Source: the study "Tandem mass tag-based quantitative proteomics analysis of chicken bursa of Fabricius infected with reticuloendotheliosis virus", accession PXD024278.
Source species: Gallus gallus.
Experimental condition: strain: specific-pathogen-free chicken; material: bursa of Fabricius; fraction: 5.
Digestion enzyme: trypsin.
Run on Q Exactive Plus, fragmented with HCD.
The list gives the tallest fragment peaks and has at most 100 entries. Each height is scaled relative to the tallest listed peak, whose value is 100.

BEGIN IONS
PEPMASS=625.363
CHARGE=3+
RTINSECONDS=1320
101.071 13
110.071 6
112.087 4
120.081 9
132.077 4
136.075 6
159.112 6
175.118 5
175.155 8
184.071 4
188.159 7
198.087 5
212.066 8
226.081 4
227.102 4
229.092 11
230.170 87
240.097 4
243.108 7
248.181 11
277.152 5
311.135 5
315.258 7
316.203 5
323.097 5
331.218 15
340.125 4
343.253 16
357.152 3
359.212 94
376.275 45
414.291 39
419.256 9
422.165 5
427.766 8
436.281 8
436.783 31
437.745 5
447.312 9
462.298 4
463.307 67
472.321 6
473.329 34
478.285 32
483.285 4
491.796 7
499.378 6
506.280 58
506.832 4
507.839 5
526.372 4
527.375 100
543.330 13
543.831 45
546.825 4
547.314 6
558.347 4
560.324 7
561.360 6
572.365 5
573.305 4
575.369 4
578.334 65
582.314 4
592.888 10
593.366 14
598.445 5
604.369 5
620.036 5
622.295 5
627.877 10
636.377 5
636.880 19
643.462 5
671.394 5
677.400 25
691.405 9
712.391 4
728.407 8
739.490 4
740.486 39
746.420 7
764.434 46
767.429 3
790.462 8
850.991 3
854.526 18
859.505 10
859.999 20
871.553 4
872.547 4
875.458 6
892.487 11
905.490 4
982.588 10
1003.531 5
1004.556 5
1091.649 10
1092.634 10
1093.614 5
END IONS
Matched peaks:
101.07: imm Q
230.17: cleaved tag
315.26: a1
343.25: b1
357.15: int(NNQ)
376.28: y1
414.29: b2
437.75: y6-H2O²⁺
463.31: y2
499.38: a3
527.38: b3
560.32: y3-H2O
578.33: y3
677.40: y4
740.49: b5
746.42: y5-H2O
764.43: y5
854.53: b6
875.46: y6-NH3
892.49: y6
982.59: b7
1003.53: y7-NH3
1092.63: b8-H2O
1093.61: b8-NH3
Peptide call: [TMT6plex]-LALVNNQQSVDSK[TMT6plex]
Estimated confidence: 99%
Alternatives: none close
PTMs: a TMT 6/10/11-plex tag on the N-terminus and a TMT 6/10/11-plex tag on K13
Molecular formula: C75[13C]8H142N20[15N]2O26
Matched intensity: 46%
Backbone bonds with an ion: 11 of 12
From protein: LisH domain and HEAT repeat-containing protein KIAA1468 (KIAA1468, A0A8V0YC62)
Residues: 1085-1097
Species: Gallus gallus
Neutral mass: 1873.067 Da